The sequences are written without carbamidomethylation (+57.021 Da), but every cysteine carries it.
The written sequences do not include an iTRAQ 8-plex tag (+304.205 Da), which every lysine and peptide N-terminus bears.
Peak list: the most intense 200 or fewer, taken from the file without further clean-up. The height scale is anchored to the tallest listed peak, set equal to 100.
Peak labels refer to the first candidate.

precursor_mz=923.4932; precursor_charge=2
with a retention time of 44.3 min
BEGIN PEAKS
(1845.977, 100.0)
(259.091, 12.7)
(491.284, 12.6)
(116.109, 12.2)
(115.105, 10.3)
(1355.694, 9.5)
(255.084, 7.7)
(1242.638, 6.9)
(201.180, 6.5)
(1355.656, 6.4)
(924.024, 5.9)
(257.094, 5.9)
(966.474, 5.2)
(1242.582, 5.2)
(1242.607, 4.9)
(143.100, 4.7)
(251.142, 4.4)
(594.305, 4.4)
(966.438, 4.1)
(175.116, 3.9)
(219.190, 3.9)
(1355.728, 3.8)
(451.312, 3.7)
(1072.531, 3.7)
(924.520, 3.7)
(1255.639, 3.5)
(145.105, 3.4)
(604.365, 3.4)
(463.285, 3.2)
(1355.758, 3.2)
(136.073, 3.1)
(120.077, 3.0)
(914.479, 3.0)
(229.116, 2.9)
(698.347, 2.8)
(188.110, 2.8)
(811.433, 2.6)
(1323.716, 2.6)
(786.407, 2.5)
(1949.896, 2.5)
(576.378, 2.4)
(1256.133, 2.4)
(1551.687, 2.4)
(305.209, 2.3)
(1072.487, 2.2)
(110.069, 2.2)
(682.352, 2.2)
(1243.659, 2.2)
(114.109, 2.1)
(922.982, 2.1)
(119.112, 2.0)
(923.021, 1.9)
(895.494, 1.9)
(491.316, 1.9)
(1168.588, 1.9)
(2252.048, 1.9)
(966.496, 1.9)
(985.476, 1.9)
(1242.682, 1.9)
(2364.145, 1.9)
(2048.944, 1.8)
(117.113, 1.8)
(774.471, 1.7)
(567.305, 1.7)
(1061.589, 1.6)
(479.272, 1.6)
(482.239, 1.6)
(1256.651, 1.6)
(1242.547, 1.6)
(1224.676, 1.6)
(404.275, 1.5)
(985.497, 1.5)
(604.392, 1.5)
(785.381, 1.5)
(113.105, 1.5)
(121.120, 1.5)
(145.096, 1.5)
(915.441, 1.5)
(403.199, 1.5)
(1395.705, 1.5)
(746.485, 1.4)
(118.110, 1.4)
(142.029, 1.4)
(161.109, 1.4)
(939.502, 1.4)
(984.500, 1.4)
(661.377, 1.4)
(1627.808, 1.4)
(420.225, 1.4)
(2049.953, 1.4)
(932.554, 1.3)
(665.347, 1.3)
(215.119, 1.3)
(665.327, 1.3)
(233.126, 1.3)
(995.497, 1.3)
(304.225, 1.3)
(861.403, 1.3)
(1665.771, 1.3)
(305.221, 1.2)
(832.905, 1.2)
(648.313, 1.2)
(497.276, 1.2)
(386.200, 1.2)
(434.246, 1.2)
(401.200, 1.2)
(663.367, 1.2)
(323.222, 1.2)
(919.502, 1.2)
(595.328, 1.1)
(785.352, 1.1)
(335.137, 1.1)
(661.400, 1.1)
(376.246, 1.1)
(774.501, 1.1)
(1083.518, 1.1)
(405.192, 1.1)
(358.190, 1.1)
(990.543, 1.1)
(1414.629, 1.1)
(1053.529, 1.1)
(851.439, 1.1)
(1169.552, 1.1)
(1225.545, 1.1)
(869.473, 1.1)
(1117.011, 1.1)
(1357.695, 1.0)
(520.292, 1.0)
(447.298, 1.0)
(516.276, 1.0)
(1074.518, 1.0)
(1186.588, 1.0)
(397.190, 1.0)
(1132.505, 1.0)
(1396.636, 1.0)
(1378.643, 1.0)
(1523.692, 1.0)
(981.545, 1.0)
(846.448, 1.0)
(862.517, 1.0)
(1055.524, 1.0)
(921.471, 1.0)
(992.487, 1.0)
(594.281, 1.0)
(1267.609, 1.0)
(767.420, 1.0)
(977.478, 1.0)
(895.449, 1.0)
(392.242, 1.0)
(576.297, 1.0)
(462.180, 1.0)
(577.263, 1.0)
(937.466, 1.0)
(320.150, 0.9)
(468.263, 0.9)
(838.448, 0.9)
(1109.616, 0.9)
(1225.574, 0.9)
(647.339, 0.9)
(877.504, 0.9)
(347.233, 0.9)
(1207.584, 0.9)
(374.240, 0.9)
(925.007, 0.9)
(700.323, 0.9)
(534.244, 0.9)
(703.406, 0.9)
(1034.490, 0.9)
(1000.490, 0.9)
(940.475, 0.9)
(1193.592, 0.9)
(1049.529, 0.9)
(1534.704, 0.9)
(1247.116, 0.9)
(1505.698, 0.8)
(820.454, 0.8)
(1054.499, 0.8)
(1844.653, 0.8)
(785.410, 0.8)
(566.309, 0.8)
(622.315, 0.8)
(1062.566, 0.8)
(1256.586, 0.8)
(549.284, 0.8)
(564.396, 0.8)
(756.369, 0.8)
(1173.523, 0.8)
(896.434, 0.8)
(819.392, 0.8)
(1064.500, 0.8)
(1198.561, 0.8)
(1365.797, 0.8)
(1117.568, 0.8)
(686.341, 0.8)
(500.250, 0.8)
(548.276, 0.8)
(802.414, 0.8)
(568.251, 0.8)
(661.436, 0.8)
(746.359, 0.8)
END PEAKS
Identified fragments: 175.116: y1 +R | 622.315: y5 | 785.381: y6 +Y | 985.476: y8 +AE | 1072.487: y9 +S | 1242.607: y11 +GL | 1355.694: y12 +L | 491.284: b1 +W | 604.365: b2 +L | 661.400: b3 +G | 774.471: b4 +L | 932.554: b6 +SA | 1061.589: b7 +E | 1224.676: b8 +Y | 1395.705: b10 +GN | 434.246: y3-NH3 | 548.276: y4-NH3 | 896.434: y7-H2O | 1054.499: y9-H2O | 1225.574: y11-NH3 | 463.285: a1 | 576.378: a2 | 746.485: a4 | 914.479: p-H2O 2+ | 1845.977: p | 136.073: immonium Y | 305.209: whole tag | 113.105: reporter ion | 114.109: reporter ion | 115.105: reporter ion | 116.109: reporter ion | 117.113: reporter ion | 118.110: reporter ion | 119.112: reporter ion | 121.120: reporter ion
Peptide: WLGLSAEYGNLYR
ID confidence: very strong
Formula: C79[13C]7H128N21[15N]O23
Calculated mass: 1844.9728 Da
Intensity explained: 41%
Bond coverage: 10 of 12
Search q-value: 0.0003

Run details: The sample was sourced from Arachis hypogaea. Protease for the digest: trypsin. These spectra were measured on TripleTOF 5600.